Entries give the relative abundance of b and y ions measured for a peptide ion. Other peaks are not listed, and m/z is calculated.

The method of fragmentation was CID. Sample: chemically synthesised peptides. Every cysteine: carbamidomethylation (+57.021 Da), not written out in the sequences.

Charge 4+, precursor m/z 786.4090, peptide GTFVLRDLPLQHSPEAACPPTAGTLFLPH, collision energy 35
'575.816': 100 y11++
'999.562': 37 b9
'513.282': 36 y4
'951.962': 32 y18++
'839.757': 32 b24+++
'839.917': 32 y16++
'732.902': 30 b13++
'881.468': 29 b16++
'665.004': 26 b18+++
'855.472': 24 y8
'253.130': 20 y2
'964.169': 19 b27+++
'634.977': 19 y18+++
'727.414': 18 y6
'626.366': 15 y5
'1150.625': 14 y11
'366.214': 10 y3
'729.705': 8 b20+++
'1053.573': 8 y10
'655.832': 8 y12++
'677.663': 6 y19+++
'956.520': 6 y9
'715.358': 6 y20+++
'902.509': 6 b8
'689.385': 6 b12++
'845.949': 5 b15++
'1045.528': 5 b19++
'674.398': 5 b6
'527.290': 5 y10++
'691.350': 4 y13++
'564.302': 4 b15+++
'913.474': 3 y25+++
'518.297': 3 b5
'883.433': 3 y17++
'428.240': 3 y8++
'995.520': 2 y27+++
'806.074': 2 b23+++
'1240.705': 2 b11
'1112.646': 2 b10
'1015.991': 2 y19++
'1121.060': 2 y21++
'946.497': 2 y26+++
'1094.054': 2 b20++
'556.827': 2 b10++
'500.285': 1 b9++
'1072.533': 1 y20++
'478.764': 1 y9++
'789.425': 1 b7
'1310.656': 1 y12
'451.758': 1 b8++
'791.390': 1 y15++
'521.288': 1 b14+++
'395.216': 1 b7++
'1259.131': 1 b24++
'1313.166': 1 y24++
'392.721': 1 y7++
'1369.708': 1 y25++
'405.213': 1 b4
'306.145': 1 b3
'1381.693': 1 y13
'1235.115': 1 y23++
'1464.796': 1 b13
'313.687': 1 y5++
'1377.764': 1 b12
'257.145': 1 y4++
'1419.242': 1 y26++
'785.404': 1 y22+++
'1452.730': 1 y14
'1492.776': 1 y27++
'1445.750': 1 b27++

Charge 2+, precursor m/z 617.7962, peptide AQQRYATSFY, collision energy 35
'518.248': 100 y8++
'527.259': 92 b9++
'906.443': 49 b8
'819.411': 46 b7
'718.363': 41 b6
'329.150': 33 y2
'517.229': 26 y4
'1053.511': 21 b9
'1035.489': 20 y8
'907.431': 17 y7
'416.182': 15 y3
'454.219': 15 y7++
'647.326': 11 b5
'484.263': 10 b4
'751.330': 7 y6
'200.103': 6 b2
'588.266': 6 y5
'182.081': 4 y1
'582.278': 3 y9++
'410.209': 2 b7++
'328.162': 2 b3
'359.685': 1 b6++
'1163.548': 1 y9

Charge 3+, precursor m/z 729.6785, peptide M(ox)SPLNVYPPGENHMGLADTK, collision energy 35
'683.825': 100 y13++
'765.356': 72 y14++
'976.980': 67 y18++
'658.323': 31 b6
'970.438': 28 b18++
'871.912': 27 y16++
'872.429': 27 y8
'814.891': 19 y15++
'821.386': 17 b7
'1020.961': 8 b19++
'248.160': 8 y2
'928.454': 6 y17++
'635.298': 6 y12++
'1366.642': 5 y13
'586.772': 5 y11++
'559.254': 5 b5
'604.330': 4 y6
'445.212': 4 b4
'558.261': 4 y10++
'918.439': 4 b8
'547.309': 3 y5
'735.371': 3 y7
'235.075': 3 b2
'912.924': 3 b17++
'1269.589': 3 y12
'792.353': 2 b14++
'363.187': 2 y3
'434.225': 1 y4
'1072.513': 1 b10
'820.863': 1 b15++
'1201.556': 1 b11
'332.127': 1 b3
'274.158': 1 y5++
'368.189': 1 y7++
'302.669': 1 y6++
'1115.515': 1 y10
'217.616': 1 y4++

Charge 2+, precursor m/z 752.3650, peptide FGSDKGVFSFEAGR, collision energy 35
'969.479': 100 y9
'813.389': 68 y7
'549.291': 30 y10++
'666.321': 28 y6
'691.341': 26 b7
'912.457': 21 y8
'407.156': 15 b4
'407.198': 15 y7++
'650.320': 14 y12++
'1097.574': 12 y10
'535.251': 11 b5
'579.289': 10 y5
'606.804': 10 y11++
'678.831': 10 y13++
'838.409': 10 b8
'1201.552': 9 b11
'1072.510': 8 b10
'592.273': 7 b6
'925.441': 6 b9
'303.178': 6 y3
'432.220': 5 y4
'636.798': 5 b12++
'1329.611': 5 b13
'665.309': 4 b13++
'1272.589': 2 b12
'601.280': 2 b11++
'292.129': 2 b3
'1356.654': 2 y13
'346.174': 2 b7++
'1212.601': 2 y11
'463.224': 2 b9++
'1299.633': 2 y12
'485.243': 1 y9++
'232.140': 1 y2
'419.708': 1 b8++

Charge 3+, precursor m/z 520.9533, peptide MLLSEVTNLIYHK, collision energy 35
'658.864': 100 y11++
'715.406': 27 y12++
'602.322': 13 y10++
'245.132': 10 b2
'358.216': 2 b3
'494.285': 2 y8++
'558.806': 2 y9++
'447.235': 1 y3
'560.319': 1 y4
'707.874': 1 b12++
'445.248': 1 b4
'444.751': 1 y7++
'1203.637': 1 y10
'888.450': 1 b8
'888.494': 1 y7
'284.172': 1 y2
'774.407': 1 b7
'787.446': 1 y6
'337.205': 1 y5++
'987.562': 1 y8
'1001.534': 1 b9
'394.227': 1 y6++

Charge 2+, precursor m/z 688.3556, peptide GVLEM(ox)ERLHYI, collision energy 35
'622.808': 100 b10++
'541.277': 83 b9++
'944.487': 17 b8
'1081.546': 15 b9
'610.311': 14 y9++
'295.165': 10 y2
'545.308': 9 y4
'701.409': 9 y5
'432.224': 8 y3
'553.769': 8 y8++
'831.403': 8 b7
'977.487': 4 y7
'830.452': 4 y6
'659.845': 4 y10++
'1106.530': 4 y8
'489.247': 2 y7++
'399.224': 2 b4
'675.302': 2 b6
'270.181': 1 b3
'546.259': 1 b5
'415.730': 1 y6++
'416.205': 1 b7++
'351.208': 1 y5++
'1219.614': 1 y9

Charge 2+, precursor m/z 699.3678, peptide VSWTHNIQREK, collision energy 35
'626.315': 100 b10++
'606.318': 81 y9++
'649.834': 73 y10++
'924.501': 70 y7
'787.442': 69 y6
'673.399': 35 y5
'513.278': 33 y8++
'560.315': 29 y4
'1025.549': 28 y8
'462.754': 27 y7++
'432.257': 23 y3
'561.794': 23 b9++
'838.421': 20 b7
'725.337': 17 b6
'966.479': 15 b8
'611.294': 14 b5
'1251.623': 10 b10
'1122.580': 9 b9
'474.235': 7 b4
'1211.628': 5 y9
'276.155': 2 y2
'373.187': 2 b3
'483.743': 2 b8++
'337.203': 1 y5++
'394.225': 1 y6++
'1298.660': 1 y10
'363.172': 1 b6++
'419.714': 1 b7++
'306.150': 1 b5++

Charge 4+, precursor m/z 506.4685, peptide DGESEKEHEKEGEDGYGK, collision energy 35
'574.592': 100 y15+++
'617.606': 27 y16+++
'636.613': 14 y17+++
'539.246': 10 y5
'424.219': 7 y4
'416.855': 6 y11+++
'545.581': 6 y14+++
'624.778': 6 y11++
'556.249': 5 y10++
'626.254': 5 b17+++
'533.885': 5 b14+++
'495.543': 4 b13+++
'173.056': 4 b2
'689.299': 4 y12++
'491.727': 3 y9++
'742.810': 3 b13++
'302.098': 3 b3
'433.521': 3 b11+++
'456.688': 3 b8++
'649.778': 3 b11++
'725.310': 2 y7
'753.347': 2 y13++
'854.353': 2 y8
'828.835': 2 b15++
'427.680': 2 y8++
'452.529': 2 b12+++
'607.247': 2 b16+++
'367.198': 1 y3
'204.134': 1 y2
'585.257': 1 b10++
'775.310': 1 b7
'678.289': 1 b12++
'389.130': 1 b4
'371.168': 1 y10+++
'668.289': 1 y6
'270.127': 1 y5++
'518.173': 1 b5
'646.268': 1 b6
'800.324': 1 b14++
'388.159': 1 b7++
'363.159': 1 y7++
'982.448': 1 y9
'390.507': 1 b10+++
'817.868': 1 y14++
'147.113': 1 y1
'184.102': 1 y3++
'328.154': 1 y9+++
'1041.412': 1 b9
'938.877': 1 b17++
'502.567': 1 y13+++
'1298.550': 1 b11
'912.369': 1 b8
'347.809': 1 b9+++

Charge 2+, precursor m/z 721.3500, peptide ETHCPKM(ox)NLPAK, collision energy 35
'689.365': 100 y6
'606.305': 18 y10++
'656.829': 18 y11++
'914.513': 16 y8
'1127.497': 12 b9
'315.203': 11 y3
'648.297': 9 b11++
'1074.543': 7 y9
'528.187': 6 b4
'537.775': 6 y9++
'625.240': 5 b5
'542.330': 3 y5
'368.156': 3 b3
'564.252': 1 b9++
'428.287': 1 y4
'1014.413': 1 b8
'409.234': 1 y7++
'450.689': 1 b7++
'457.760': 1 y8++
'753.335': 1 b6
'218.150': 1 y2
'817.460': 1 y7
'900.370': 1 b7
'1312.650': 1 y11
'1295.587': 1 b11
'1211.602': 1 y10

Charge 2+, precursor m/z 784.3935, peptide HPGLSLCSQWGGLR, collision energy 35
'715.864': 100 y13++
'716.384': 100 y6
'1333.668': 48 y12
'235.119': 11 b2
'963.447': 6 y8
'1276.647': 6 y11
'1163.563': 5 y10
'588.325': 4 y5
'1430.721': 3 y13
'1393.668': 3 b13
'697.338': 3 b13++
'1076.531': 3 y9
'803.416': 3 y7
'765.371': 2 b7
'402.212': 2 y7++
'402.246': 2 y4
'640.796': 1 b12++
'1166.541': 1 b10
'605.341': 1 b6
'980.462': 1 b9
'292.140': 1 b3
'405.224': 1 b4
'667.338': 1 y12++
'582.285': 1 y10++
'492.257': 1 b5
'612.285': 1 b11++
'1223.563': 1 b11
'288.203': 1 y2
'345.224': 1 y3
'482.227': 1 y8++
'852.403': 1 b8
'1280.584': 1 b12
'490.735': 1 b9++
'383.189': 1 b7++

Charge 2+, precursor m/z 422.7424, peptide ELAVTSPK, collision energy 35
'432.245': 100 y4
'331.198': 40 y3
'531.314': 17 y5
'602.351': 14 y6
'301.679': 8 y6++
'244.166': 6 y2
'243.134': 4 b2
'413.239': 2 b4
'314.171': 1 b3
'266.160': 1 y5++
'147.113': 1 y1
'514.287': 1 b5
'698.372': 1 b7
'358.221': 1 y7++
'715.435': 1 y7
'601.319': 1 b6

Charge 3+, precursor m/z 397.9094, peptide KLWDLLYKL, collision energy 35
'423.260': 100 y3
'656.377': 58 b5
'385.234': 57 b6++
'536.344': 41 y4
'543.293': 25 b4
'268.676': 24 y4++
'242.186': 17 b2
'132.102': 12 y1
'260.197': 9 y2
'328.692': 9 b5++
'325.218': 9 y5++
'475.771': 6 y7++
'649.428': 6 y5
'212.134': 3 y3++
'466.766': 2 b7++
'272.150': 2 b4++
'932.524': 2 b7
'769.461': 1 b6
'532.313': 1 y8++
'764.455': 1 y6

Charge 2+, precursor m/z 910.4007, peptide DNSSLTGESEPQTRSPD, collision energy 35
'800.390': 100 y7
'1589.704': 27 b15
'1016.464': 25 y9
'1202.528': 25 y11
'1020.412': 22 b10
'795.356': 21 b15++
'795.866': 21 y15++
'1303.576': 20 y12
'1590.724': 13 y15
'1502.672': 13 b14
'929.432': 12 y8
'575.278': 12 y5
'474.231': 9 y4
'804.337': 8 b8
'752.350': 8 y14++
'1503.692': 7 y14
'843.882': 6 b16++
'1346.571': 6 b13
'1245.523': 5 b12
'1145.507': 5 y10
'891.369': 5 b9
'318.130': 4 y3
'618.273': 3 b6
'1416.660': 3 y13
'852.887': 3 y16++
'703.337': 2 y6
'517.225': 2 b5
'675.294': 1 b7
'708.834': 1 y13++
'1117.464': 1 b11
'317.109': 1 b3
'652.292': 1 y12++
'465.220': 1 y8++
'404.141': 1 b4
'573.257': 1 y10++